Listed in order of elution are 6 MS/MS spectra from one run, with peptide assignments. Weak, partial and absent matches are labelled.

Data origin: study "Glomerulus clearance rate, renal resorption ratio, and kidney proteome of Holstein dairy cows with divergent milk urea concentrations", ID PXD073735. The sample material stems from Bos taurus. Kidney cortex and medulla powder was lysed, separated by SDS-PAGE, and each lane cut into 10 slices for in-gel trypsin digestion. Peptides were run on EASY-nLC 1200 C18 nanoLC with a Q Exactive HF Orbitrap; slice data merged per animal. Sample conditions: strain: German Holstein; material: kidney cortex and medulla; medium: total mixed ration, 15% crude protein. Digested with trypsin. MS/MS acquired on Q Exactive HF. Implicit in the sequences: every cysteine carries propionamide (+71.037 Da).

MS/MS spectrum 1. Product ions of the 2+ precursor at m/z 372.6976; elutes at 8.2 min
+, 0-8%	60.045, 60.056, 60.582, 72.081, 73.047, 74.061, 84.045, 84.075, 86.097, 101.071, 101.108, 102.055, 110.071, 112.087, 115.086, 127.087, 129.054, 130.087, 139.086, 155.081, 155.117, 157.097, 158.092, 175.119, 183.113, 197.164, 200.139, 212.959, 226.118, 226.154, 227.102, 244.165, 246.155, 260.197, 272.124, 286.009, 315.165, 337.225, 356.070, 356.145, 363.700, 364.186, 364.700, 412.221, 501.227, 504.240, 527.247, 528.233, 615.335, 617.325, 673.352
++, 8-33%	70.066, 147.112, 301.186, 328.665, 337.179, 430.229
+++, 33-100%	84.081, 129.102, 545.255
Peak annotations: 147.112 = y1, 301.186 = y3, 430.229 = y4, 545.255 = y5, 673.352 = y6, 337.179 = y6²⁺, 200.139 = b2, 315.165 = b3, 129.102 = y1-H2O, 130.087 = y1-NH3, 412.221 = y4-H2O, 527.247 = y5-H2O, 528.233 = y5-NH3, 328.665 = y6-NH3²⁺, 183.113 = b2-NH3, 364.186 = parent-NH3²⁺, 70.066 = immonium P, 84.045 = immonium E-H2O, 84.081 = immonium K-NH3, 101.108 = immonium K, 102.055 = immonium E
Rank 1: AKDEPGK
ID confidence: 60%
Runners-up: KADEPGK (10%)

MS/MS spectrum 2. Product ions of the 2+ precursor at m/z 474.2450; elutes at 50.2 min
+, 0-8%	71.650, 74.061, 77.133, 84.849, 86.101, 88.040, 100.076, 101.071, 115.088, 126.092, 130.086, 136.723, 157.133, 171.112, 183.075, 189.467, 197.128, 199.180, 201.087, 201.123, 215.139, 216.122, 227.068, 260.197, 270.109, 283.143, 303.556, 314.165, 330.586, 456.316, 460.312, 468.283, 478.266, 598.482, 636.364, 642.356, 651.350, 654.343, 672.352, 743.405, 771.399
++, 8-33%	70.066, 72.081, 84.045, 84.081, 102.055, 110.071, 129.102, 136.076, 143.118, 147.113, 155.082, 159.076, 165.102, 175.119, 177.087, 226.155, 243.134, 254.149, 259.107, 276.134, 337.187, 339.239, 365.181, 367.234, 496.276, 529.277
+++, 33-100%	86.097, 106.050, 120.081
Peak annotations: 106.050 = y1, 177.087 = y2, 672.352 = y7, 276.134 = b2, 529.277 = b5, 642.356 = b6, 771.399 = b7, 88.040 = y1-H2O, 159.076 = y2-H2O, 654.343 = y7-H2O, 259.107 = b2-NH3, 743.405 = a7, 155.082 = int(PG), 183.075 = int(EA-H2O), 201.087 = int(EA), 215.139 = int(LE-CO), 243.134 = int(LE), 254.149 = int(PGV), 367.234 = int(PGVL), 496.276 = int(PGVLE), 70.066 = immonium P, 72.081 = immonium V, 84.045 = immonium E-H2O, 86.097 = immonium L/I, 101.071 = immonium Q, 102.055 = immonium E, 120.081 = immonium F
Rank 1: FQPGVLEAS
ID confidence: 98%
Runners-up: n/a
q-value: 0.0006
From protein: Mitogen-activated protein kinase (MAPK3, E1B8P9)
Residues whose order the peaks leave open: F1-Q2, P3-V5

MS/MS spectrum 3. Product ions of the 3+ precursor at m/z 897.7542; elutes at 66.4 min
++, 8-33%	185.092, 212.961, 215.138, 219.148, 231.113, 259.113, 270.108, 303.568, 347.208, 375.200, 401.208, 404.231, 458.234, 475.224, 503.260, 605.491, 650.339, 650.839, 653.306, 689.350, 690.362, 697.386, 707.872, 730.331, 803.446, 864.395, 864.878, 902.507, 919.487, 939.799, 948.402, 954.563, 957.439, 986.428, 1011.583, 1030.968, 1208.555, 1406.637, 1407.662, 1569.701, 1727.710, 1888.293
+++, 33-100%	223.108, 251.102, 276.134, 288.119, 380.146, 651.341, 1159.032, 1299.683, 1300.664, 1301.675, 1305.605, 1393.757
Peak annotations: 919.487 = y8, 1208.555 = y10, 1305.605 = y11, 653.306 = y11²⁺, 1406.637 = y12, 1569.701 = y13, 864.395 = y15²⁺, 957.439 = y16²⁺, 1030.968 = y17²⁺, 1159.032 = y20²⁺, 276.134 = b3, 375.200 = b4, 503.260 = b6, 401.208 = y7-NH3²⁺, 347.208 = a4
Rank 1: AGFVGAQFWSAYTPCDTQNKDSVK
ID confidence: 90%
Runners-up: n/a
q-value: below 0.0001
From protein: Dipeptidase 1 (DPEP1, Q3SZM7)
Residues whose order the peaks leave open: A1-F3, G5-A6, S10-A11, C15-D16, T17-K24

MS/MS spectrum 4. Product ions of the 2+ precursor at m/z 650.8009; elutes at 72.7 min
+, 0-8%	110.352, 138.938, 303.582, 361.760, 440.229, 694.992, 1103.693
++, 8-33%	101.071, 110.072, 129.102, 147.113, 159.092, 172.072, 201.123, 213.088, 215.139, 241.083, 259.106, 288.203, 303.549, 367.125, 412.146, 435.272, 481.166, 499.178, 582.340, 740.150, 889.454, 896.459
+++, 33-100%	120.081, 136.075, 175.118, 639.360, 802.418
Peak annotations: 175.118 = y1, 288.203 = y2, 435.272 = y3, 582.340 = y4, 639.360 = y5, 802.418 = y6, 889.454 = y7, 241.083 = b2, 412.146 = b4, 499.178 = b5, 481.166 = b5-H2O, 213.088 = a2, 172.072 = int(GN), 259.106 = int(GNS), 101.071 = immonium Q, 120.081 = immonium F, 136.075 = immonium Y
Rank 1: [Gln->pyro-Glu]-QEGNSYGFFLR
ID confidence: 99%
Runners-up: n/a
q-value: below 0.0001
From protein: Na(+)/H(+) exchange regulatory cofactor NHE-RF3 (PDZK1, Q3T0X8)
Residues whose order the peaks leave open: Q1-E2, G3-N4

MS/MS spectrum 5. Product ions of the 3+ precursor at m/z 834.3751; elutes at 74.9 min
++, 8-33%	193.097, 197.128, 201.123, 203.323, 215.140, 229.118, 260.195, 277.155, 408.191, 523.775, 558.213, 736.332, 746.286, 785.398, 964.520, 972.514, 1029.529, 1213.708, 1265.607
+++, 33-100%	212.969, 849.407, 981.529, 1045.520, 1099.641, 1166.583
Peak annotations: 408.191 = y3, 736.332 = y6, 849.407 = y7, 1045.520 = y9, 1265.607 = y11, 229.118 = b2, 981.529 = y9-CH4SO, 558.213 = b5-H2O, 201.123 = a2
Rank 1: EVMDTWTNQMGYPVLNVDNM[Oxidation]K
ID confidence: 90%
Runners-up: n/a
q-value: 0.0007
From protein: Glutamyl aminopeptidase (ENPEP, Q32LQ0)
Residues whose order the peaks leave open: E1-V2, M3-M10, G11-Y12, P13-V14, N16-D18, N19-K21

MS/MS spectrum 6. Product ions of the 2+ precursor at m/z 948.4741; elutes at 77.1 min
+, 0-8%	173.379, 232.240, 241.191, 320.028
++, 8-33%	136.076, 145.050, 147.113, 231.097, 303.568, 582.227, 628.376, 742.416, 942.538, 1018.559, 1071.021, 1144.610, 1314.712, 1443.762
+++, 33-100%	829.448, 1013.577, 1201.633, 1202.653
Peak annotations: 628.376 = y6, 742.416 = y7, 829.448 = y8, 942.538 = y9, 1013.577 = y10, 1144.610 = y11, 1201.633 = y12, 1314.712 = y13, 1443.762 = y14, 582.227 = b5, 231.097 = int(TE), 136.076 = immonium Y
Rank 1: YGMTEIGMALSNPLTAAR
ID confidence: 99%
Runners-up: n/a
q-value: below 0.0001
From protein: Malonate--CoA ligase ACSF3, mitochondrial (ACSF3, Q58DN7)
Residues whose order the peaks leave open: Y1-T4, P13-R18